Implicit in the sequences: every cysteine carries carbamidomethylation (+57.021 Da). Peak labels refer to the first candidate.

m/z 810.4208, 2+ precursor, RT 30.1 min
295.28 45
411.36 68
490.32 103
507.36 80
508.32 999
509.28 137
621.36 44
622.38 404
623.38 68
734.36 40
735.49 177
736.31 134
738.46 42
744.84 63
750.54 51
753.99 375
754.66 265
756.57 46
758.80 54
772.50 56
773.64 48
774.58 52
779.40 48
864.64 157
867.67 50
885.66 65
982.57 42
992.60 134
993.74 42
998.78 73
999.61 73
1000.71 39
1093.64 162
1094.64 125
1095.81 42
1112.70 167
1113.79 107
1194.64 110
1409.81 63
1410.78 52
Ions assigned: 411.36 -> y3 +PER[+10.0083], 508.32 -> y4 +P, 622.38 -> y5 +N, 735.49 -> y6 +I, 864.64 -> y7 +E, 992.60 -> y8 +Q, 1093.64 -> y9 +T, 1194.64 -> y10 +T, 1409.81 -> y13 +GGT, 753.99 -> y14++ +P, 756.57 -> b8, 885.66 -> b9 +E, 998.78 -> b10 +I, 1112.70 -> b11 +N, 490.32 -> y4-H2O, 738.46 -> b8-H2O, 867.67 -> b9-H2O, 623.38 -> y5 isotope, 993.74 -> y8 isotope, 1113.79 -> b11 isotope, 1410.78 -> y13 isotope
Assignment: LPGGTTTQEINPPER[+10.0083] [0.99]
Mods: a heavy SILAC label on R15 | Precursor mass error: +5.0 ppm | Cleavages seen: 10 of 14 | From protein: Protein RCR1 (RCR1, P38212) | Protein positions: 192-206 | Protein's organism: Saccharomyces cerevisiae

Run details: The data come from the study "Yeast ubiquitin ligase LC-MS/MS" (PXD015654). In terms of species, the sample is from Saccharomyces cerevisiae. Sample conditions: material: cells; medium: synthetic complete medium (SILAC light/heavy); time: early logarithmic phase. Cleaved with trypsin. Fragmentation: CID; instrument: LTQ Orbitrap Velos. Fragments were measured at unit resolution, so match them within 0.5 m/z.